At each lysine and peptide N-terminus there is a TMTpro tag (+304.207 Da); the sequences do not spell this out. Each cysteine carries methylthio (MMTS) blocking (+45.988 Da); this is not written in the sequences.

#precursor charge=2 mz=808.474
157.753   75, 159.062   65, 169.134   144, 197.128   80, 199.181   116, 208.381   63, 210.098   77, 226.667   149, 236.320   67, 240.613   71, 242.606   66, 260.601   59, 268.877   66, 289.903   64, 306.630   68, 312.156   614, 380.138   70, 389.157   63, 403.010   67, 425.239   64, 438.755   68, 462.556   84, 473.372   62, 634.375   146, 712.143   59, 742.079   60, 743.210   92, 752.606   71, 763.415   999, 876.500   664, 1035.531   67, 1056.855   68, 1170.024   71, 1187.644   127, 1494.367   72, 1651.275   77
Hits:
#1 SLEELPVDIILA | 0.65
Neutral mass: 1614.933 Da
Assigned peaks: b3 634.375 | b4 763.415 | b5 876.500 | b8 1187.644 | int PVD 312.156 | int LPVD 425.239

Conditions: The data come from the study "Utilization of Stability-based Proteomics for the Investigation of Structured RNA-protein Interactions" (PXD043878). Sample organism: Homo sapiens. The sample: strain: LNCaP; material: nuclear lysate. Proteolysis was carried out with trypsin. Instrument: Orbitrap Exploris 480, HCD.